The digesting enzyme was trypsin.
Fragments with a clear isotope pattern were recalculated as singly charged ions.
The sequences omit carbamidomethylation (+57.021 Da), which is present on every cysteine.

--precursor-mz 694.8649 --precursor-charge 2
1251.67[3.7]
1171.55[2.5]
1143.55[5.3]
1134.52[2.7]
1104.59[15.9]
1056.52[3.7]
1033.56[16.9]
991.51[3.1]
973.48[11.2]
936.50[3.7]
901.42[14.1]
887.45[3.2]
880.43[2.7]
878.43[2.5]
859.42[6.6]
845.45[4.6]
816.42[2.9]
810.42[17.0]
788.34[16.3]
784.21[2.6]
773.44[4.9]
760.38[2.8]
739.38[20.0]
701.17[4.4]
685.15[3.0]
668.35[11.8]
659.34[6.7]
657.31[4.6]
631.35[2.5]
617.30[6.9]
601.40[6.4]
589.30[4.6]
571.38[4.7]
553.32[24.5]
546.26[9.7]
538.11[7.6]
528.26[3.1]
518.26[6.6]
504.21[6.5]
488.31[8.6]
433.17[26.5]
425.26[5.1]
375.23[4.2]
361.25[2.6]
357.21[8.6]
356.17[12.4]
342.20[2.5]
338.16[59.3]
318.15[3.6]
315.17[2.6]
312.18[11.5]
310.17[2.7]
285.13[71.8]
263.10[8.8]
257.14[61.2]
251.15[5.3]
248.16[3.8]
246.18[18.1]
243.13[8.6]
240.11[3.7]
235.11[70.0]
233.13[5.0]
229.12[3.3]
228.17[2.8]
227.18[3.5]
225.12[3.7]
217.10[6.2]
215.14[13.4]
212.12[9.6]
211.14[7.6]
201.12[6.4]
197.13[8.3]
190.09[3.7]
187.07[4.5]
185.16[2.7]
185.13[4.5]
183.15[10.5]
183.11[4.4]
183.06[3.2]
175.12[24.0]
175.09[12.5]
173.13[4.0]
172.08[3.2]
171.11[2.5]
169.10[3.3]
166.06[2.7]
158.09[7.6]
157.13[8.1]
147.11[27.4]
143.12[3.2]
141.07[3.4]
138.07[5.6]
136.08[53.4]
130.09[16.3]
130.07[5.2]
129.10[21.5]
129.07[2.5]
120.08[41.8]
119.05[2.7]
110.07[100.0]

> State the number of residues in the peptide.
It has 12 residues.

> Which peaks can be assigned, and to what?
{"y(1) +K": 147.11, "y(2) +V": 246.18, "y(3) +E": 375.23, "y(4) +L": 488.31, "y(5) +I": 601.40, "y(7) +GD": 773.44, "y(8) +Y": 936.50, "y(9) +P": 1033.56, "y(10) +A": 1104.59, "y(11) +F": 1251.67, "b(2) +HF": 285.13, "b(3) +A": 356.17, "b(7)": 788.34, "b(8) +I": 901.42, "b(10) +LE": 1143.55, "y(1)-H2O": 129.10, "y(1)-NH3": 130.09, "y(2)-H2O": 228.17, "y(3)-H2O": 357.21, "b(3)-H2O": 338.16, "a(2)": 257.14, "internal AP": 169.10, "internal DI-CO": 201.12, "internal LE-CO": 215.14, "internal LE-H2O": 225.12, "internal IL": 227.18, "internal DI": 229.12, "internal LE": 243.13, "internal PYG": 318.15, "internal DIL": 342.20, "internal PYGD": 433.17, "internal PYGDI": 546.26, "internal PYGDIL": 659.34, "immonium H": 110.07, "immonium F": 120.08, "immonium Y": 136.08}

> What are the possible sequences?
HFAPYGDILEVK [0.99]

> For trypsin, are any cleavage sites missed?
There are none.

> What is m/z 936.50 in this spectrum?
m/z 936.50: y(8), the last 8 residues (YGDILEVK), charge 1+.

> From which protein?
RNA-binding protein 28 isoform X1 (LOC118271412, A0A9R0DQS5, Spodoptera frugiperda), residues 173 to 184 (shared; other genes: 2).